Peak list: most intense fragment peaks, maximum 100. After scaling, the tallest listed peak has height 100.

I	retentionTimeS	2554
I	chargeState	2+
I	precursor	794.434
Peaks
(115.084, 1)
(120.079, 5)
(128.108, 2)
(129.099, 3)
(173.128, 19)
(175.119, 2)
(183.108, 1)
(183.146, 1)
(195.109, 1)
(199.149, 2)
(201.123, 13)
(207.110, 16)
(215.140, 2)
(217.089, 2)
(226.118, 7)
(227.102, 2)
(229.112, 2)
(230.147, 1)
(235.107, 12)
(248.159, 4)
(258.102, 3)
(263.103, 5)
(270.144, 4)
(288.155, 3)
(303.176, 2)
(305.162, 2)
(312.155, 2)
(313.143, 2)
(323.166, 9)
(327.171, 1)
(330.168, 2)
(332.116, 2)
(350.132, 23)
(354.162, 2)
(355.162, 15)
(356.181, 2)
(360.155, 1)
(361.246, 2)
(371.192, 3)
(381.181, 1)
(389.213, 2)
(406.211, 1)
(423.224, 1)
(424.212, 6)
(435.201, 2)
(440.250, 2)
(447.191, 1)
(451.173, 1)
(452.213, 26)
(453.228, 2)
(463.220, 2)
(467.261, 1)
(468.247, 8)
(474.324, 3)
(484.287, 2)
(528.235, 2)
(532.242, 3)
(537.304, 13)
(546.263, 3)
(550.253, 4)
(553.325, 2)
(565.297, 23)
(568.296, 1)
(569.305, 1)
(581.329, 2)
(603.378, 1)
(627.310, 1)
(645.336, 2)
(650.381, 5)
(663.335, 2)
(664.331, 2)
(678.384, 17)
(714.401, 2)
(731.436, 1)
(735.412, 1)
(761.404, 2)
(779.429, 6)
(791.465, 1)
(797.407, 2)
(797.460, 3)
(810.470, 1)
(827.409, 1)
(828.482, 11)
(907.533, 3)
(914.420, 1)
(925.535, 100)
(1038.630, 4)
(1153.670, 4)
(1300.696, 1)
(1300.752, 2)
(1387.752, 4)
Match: TVSFDIPPQEILTK
Certainty: near certain, 99%
PTMs: none | Elemental formula: C73H118N16O23 | Protein: Stomatin (STOM, G1SPP0) | Observed mass: 1586.853 Da
What each peak is: imm(F) 120.079, a2 173.128, b2 201.123, int LT 215.140, int PQ 226.118, y2-H2O 230.147, int SF 235.107, y2 248.159, int FD 263.103, b3-H2O 270.144, b3 288.155, int SFD 350.132, int PQE 355.162, y3 361.246, int QEI 371.192, int DIPP 423.224, int PPQE 452.213, int SFDI 463.220, int PQEI 468.247, y4 474.324, b5-H2O 532.242, b5 550.253, int PPQEI 565.297, int PQEIL 581.329, y5 603.378, b6-H2O 645.336, b6 663.335, int PPQEIL 678.384, y6-NH3 714.401, y6 731.436, y13-NH3++ 735.412, y7-H2O 810.470, y7 828.482, y8-H2O 907.533, y8 925.535, y9 1038.630, y11 1300.696, y12 1387.752

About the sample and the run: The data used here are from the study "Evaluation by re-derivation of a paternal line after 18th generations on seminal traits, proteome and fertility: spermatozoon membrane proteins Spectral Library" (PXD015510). Material from Oryctolagus cuniculus cuniculus was analysed. Conditions of this sample: strain: paternal line R; material: spermatozoa. Digestion was done with trypsin. Data were collected on TripleTOF 5600.